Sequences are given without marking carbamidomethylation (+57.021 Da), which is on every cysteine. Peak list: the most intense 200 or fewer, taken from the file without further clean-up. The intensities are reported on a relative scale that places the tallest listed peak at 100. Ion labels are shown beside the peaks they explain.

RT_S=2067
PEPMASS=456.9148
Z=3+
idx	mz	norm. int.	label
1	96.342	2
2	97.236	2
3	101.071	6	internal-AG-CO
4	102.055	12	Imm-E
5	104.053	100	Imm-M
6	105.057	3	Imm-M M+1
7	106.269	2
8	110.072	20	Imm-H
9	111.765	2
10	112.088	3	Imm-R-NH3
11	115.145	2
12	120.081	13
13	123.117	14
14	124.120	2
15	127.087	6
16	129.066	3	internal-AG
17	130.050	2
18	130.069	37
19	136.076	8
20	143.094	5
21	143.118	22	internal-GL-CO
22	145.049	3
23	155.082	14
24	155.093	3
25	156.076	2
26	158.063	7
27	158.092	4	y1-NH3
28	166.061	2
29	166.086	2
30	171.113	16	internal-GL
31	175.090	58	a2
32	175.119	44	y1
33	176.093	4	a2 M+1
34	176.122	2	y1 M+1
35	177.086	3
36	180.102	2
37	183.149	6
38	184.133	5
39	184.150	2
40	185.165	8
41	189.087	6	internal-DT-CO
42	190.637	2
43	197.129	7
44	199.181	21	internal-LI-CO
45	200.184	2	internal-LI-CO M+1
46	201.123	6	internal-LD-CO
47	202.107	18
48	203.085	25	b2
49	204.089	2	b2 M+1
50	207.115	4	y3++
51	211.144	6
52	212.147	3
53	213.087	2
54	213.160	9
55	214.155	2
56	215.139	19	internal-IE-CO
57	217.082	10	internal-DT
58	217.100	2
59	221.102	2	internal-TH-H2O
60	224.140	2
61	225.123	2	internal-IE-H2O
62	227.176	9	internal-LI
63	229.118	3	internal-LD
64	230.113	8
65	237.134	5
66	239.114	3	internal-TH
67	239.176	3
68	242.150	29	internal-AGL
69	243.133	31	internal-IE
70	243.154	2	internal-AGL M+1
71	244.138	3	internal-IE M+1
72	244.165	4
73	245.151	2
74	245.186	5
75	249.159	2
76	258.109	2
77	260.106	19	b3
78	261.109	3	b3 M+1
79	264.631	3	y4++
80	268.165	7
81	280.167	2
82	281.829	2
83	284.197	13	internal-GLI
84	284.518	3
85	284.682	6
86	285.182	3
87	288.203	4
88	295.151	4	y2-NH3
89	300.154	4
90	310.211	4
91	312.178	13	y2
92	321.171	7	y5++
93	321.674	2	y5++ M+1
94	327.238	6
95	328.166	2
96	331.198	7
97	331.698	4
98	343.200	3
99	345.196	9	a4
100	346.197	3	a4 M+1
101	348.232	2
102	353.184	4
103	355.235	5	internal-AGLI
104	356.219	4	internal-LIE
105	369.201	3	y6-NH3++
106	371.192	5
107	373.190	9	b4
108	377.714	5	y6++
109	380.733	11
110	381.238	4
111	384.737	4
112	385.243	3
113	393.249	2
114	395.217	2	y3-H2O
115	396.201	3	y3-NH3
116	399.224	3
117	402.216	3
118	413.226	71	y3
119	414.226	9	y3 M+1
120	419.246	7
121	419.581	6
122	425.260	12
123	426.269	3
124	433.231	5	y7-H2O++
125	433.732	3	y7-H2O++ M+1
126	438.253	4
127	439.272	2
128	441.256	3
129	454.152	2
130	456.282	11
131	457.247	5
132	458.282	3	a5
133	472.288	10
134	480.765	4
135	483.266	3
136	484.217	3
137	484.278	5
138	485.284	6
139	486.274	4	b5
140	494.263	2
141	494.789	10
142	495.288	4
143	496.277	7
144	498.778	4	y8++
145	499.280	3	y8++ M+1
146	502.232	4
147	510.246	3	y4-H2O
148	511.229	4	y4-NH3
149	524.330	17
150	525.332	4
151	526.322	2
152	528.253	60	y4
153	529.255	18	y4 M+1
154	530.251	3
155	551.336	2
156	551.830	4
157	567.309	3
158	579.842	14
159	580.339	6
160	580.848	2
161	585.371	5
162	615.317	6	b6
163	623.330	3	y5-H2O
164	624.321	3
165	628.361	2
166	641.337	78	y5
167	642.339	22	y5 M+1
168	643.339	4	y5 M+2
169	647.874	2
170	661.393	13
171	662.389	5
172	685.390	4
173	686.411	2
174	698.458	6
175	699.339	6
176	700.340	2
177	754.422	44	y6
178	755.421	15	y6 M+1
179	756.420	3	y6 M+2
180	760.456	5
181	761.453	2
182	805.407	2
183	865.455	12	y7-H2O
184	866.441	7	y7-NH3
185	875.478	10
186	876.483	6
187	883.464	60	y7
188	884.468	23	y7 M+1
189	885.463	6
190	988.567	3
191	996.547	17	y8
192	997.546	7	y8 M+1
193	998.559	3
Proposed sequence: MAGLIEILDTHR (secure, 99%)
Modifications: none
Molecular formula: C59H101N17O18S
Explained intensity: 64%
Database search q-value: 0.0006

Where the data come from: Protease used: trypsin. The instrument was Q Exactive, and the fragmentation method was HCD.